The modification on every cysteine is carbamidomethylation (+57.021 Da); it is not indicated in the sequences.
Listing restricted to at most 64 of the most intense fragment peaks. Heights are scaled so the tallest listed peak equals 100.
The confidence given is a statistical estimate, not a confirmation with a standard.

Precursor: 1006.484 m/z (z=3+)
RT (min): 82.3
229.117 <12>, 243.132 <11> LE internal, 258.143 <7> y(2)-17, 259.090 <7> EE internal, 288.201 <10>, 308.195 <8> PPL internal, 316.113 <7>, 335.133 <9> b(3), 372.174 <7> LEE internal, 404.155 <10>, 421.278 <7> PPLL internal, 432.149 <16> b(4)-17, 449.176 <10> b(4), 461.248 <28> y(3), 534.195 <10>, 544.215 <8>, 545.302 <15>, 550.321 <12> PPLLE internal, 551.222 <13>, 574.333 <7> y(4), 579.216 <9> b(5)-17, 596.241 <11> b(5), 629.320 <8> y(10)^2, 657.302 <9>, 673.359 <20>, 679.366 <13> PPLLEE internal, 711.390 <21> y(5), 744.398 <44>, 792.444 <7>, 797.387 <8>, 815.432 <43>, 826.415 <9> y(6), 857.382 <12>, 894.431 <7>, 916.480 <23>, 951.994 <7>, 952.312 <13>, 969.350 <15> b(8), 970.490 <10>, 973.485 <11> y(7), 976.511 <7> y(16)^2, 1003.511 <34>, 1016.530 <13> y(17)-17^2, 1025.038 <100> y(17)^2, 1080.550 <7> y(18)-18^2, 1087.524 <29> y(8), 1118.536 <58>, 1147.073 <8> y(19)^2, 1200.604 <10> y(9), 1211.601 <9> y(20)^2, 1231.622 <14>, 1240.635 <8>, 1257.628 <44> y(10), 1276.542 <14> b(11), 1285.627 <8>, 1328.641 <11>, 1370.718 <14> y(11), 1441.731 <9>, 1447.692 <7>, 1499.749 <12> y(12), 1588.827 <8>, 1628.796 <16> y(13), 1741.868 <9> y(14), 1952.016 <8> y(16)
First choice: YGNNFEDEPPLLEELGINFDHIWQK
ID confidence: firm
Calculated monoisotopic mass: 3016.4243 Da
Intensity explained: 54%
Cleavages seen: 18 of 24
Protein: Protein YIPF5 (YIPF5, Q969M3)
Organism: Homo sapiens
Precursor neutral mass: 3016.430 Da
Stretches of unproven order: Y1-N3, D7-E8, P10-L11, W23-K25

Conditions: Sample from Homo sapiens. Lysis, acetone precipitation, two-step trypsin digestion, high-pH fractionation into 8 fractions, nano-LC (3 h gradient, C18) on an Orbitrap mass spectrometer, MaxQuant SILAC quantification. The method of fragmentation was HCD.